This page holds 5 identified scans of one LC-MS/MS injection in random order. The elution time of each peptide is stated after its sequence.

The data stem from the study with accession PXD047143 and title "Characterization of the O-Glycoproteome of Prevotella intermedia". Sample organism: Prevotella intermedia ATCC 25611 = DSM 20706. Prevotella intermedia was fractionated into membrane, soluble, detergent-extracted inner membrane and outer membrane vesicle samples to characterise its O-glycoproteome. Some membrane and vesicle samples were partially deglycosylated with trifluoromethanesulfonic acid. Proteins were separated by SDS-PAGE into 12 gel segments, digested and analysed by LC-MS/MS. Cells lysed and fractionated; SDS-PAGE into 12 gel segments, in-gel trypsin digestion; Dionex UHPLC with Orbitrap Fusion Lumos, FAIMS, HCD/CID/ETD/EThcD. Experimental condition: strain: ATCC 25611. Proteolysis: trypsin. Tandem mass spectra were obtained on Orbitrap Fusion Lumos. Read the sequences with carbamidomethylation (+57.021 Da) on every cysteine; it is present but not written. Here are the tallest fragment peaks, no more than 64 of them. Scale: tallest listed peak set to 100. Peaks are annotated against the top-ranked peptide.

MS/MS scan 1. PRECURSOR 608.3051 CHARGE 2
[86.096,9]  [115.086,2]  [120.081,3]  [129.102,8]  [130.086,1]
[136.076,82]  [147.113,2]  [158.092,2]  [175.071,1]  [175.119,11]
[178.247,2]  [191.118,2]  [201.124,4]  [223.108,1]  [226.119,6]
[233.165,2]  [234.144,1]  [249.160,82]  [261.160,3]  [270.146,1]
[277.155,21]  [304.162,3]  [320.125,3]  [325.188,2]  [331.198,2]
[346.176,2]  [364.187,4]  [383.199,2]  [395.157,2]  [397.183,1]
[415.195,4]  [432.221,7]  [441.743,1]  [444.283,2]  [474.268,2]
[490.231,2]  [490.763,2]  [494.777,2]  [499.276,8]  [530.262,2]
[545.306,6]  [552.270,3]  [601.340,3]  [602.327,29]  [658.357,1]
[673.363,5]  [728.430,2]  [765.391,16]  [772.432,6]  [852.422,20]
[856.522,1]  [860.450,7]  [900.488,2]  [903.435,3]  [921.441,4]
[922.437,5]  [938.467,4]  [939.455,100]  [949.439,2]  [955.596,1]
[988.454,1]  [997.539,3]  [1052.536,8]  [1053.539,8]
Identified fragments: 939.455: y8 | 249.160: a2 | 136.076: imm Y | 602.327: y5 | 277.155: b2 | 852.422: y7 | 765.391: y6 | 175.119: y1 | 86.096: imm L/I | 1053.539: y9 13C | 1052.536: y9 | 432.221: y3 | 545.306: y4 | 922.437: y8-NH3 | 201.124: internal-LS | 921.441: y8-H2O | 415.195: y3-NH3 | 364.187: b3 | 304.162: y2 | 346.176: b3-H2O | 395.157: internal-SSYG | 383.199: y6++ | 158.092: y1-NH3 | 175.071: internal-SS
Hits:
1) YLSSYGIQQ[Deamidated]R (prob. 0.98)
RT (min): 28.7

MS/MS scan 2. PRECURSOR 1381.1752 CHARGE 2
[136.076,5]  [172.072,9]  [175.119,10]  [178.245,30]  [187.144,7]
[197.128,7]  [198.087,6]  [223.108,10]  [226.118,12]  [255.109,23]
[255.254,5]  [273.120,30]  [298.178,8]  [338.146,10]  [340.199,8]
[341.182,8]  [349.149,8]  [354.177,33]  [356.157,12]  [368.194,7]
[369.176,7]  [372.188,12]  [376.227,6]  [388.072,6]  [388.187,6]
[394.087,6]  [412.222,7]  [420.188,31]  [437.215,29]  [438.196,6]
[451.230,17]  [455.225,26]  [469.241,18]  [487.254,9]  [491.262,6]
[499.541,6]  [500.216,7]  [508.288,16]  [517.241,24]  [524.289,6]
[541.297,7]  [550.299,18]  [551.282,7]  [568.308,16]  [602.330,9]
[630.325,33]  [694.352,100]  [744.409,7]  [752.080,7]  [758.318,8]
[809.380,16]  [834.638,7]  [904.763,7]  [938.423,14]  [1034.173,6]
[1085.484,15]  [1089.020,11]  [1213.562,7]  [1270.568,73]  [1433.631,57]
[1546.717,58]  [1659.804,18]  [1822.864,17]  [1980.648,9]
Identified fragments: 694.352: y6 | 1270.568: y11 | 1546.717: y13 | 1433.631: y12 | 354.177: internal-PAGQ | 630.325: internal-PAGQYI | 420.188: internal-AGQY | 273.120: b3 | 517.241: internal-PAGQY | 255.109: b3-H2O | 1659.804: y14 | 469.241: b5-H2O | 1822.864: y15 | 809.380: y7 | 508.288: y4 | 568.308: b6-H2O | 1085.484: y9 | 938.423: y8 | 226.118: internal-PAG | 175.119: y1 | 172.072: b2 | 487.254: b5 | 349.149: internal-GQY | 298.178: internal-TVP | 197.128: internal-VP | 369.176: b4-NH3 | 368.194: b4-H2O | 491.262: y4-NH3 | 136.076: imm Y
Hits:
1) GNTITVPAGQYILYGQFEDGEYGIR (prob. 0.99)
RT (min): 51.7

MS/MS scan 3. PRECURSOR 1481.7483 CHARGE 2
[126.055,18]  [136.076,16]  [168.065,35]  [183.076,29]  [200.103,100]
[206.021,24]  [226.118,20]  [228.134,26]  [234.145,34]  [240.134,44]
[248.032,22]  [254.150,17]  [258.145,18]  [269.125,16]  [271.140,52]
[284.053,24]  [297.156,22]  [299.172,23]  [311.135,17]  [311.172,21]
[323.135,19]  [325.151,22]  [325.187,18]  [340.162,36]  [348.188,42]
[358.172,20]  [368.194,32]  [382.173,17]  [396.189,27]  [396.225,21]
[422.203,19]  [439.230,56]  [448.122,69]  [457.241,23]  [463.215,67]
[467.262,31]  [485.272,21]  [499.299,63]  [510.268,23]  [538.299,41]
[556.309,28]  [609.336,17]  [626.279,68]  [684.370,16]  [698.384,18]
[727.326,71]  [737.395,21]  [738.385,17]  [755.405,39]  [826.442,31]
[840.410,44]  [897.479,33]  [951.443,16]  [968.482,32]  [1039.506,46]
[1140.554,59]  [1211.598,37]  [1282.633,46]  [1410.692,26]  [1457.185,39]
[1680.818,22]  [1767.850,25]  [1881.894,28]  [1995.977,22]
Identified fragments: 200.103: b2 | 727.326: y6 | 626.279: y5 | 463.215: y4 | 1140.554: y10 | 439.230: b5-H2O | 271.140: b3 | 1039.506: y9 | 1282.633: y12 | 240.134: internal-ASV-H2O | 840.410: y7 | 348.188: y3 | 538.299: b6-H2O | 755.405: b8 | 1211.598: y11 | 340.162: b4-H2O | 234.145: y2 | 897.479: b10 | 826.442: b9 | 183.076: b2-NH3 | 556.309: b6 | 1881.894: y18 | 228.134: internal-VQ | 1410.692: y13 | 1767.850: y17 | 299.172: internal-VQA | 457.241: b5 | 1680.818: y16 | 737.395: b8-H2O | 358.172: b4 | 258.145: internal-ASV | 738.385: b8-NH3 | 136.076: imm Y | 951.443: y8-NH3 | 684.370: b7
Hits:
1) AQASVVQAAAALNSAQAQAATAQLTYN[Deamidated]NSK (prob. 0.95)
RT (min): 45.9

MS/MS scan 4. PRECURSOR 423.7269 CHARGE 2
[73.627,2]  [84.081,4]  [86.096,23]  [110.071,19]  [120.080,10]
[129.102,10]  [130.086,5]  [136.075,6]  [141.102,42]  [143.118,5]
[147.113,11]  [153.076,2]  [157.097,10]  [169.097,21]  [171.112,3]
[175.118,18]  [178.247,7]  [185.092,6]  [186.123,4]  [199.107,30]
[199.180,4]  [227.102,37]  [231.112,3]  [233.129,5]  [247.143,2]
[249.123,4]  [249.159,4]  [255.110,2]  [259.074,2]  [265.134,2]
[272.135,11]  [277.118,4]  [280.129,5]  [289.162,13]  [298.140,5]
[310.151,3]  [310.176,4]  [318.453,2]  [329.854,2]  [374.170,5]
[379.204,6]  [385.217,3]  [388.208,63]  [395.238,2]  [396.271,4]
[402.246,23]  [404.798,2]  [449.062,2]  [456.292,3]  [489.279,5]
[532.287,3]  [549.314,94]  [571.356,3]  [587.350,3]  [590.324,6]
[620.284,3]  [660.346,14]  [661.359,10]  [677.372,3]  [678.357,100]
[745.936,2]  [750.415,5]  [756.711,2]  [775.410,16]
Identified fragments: 678.357: y5 | 549.314: y4 | 388.208: y6++ | 141.102: a2 | 227.102: internal-PE | 199.107: internal-PE-CO | 86.096: imm L/I | 402.246: y3 | 169.097: b2 | 175.118: y1 | 775.410: y6 | 660.346: y5-H2O | 289.162: y2 | 272.135: y2-NH3 | 120.080: imm F | 379.204: y6-H2O++ | 280.129: b3-H2O | 298.140: b3 | 374.170: internal-PEF | 249.123: internal-EF-CO | 277.118: internal-EF | 385.217: y3-NH3 | 532.287: y4-NH3
Hits:
1) APEFLNR (prob. 0.99)
RT (min): 26.6

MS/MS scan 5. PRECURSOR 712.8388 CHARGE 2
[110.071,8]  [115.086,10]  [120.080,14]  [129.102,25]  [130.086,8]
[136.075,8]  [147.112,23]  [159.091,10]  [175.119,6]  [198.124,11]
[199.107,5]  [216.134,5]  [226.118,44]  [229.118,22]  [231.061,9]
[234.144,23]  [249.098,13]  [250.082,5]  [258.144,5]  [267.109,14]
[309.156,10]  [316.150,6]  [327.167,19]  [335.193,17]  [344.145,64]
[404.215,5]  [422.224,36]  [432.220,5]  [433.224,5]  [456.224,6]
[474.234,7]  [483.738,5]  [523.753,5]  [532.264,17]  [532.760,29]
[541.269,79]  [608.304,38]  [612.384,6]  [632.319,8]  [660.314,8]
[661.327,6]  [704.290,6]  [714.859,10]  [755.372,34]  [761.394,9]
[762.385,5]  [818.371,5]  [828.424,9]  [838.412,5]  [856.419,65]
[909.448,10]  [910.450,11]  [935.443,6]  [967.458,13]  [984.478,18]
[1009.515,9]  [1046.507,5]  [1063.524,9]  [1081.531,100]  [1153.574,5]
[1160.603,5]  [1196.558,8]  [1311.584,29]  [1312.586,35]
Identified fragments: 1081.531: y9 | 541.269: y9++ | 856.419: y7 | 344.145: b3 | 226.118: internal-PQ | 608.304: y5 | 422.224: y4 | 1312.586: y11 13C | 755.372: y6 | 1311.584: y11 | 532.760: y9-NH3++ | 129.102: y1-H2O | 147.112: y1 | 234.144: y2 | 229.118: b2 | 327.167: internal-PQT | 984.478: y8 | 532.264: y9-H2O++ | 335.193: y3 | 120.080: imm F | 967.458: y8-NH3 | 198.124: internal-PQ-CO | 159.091: imm W | 309.156: internal-PQT-H2O | 231.061: internal-N[Deamidated]D | 1063.524: y9-H2O | 660.314: internal-PQTFW | 130.086: y1-NH3 | 1196.558: y10 | 474.234: internal-PQTF | 316.150: a3 | 216.134: y2-H2O | 404.215: y4-H2O | 483.738: y8-H2O++ | 838.412: y7-H2O
Hits:
1) IN[Deamidated]DPQTFWSTSK (prob. 0.99)
RT (min): 38.3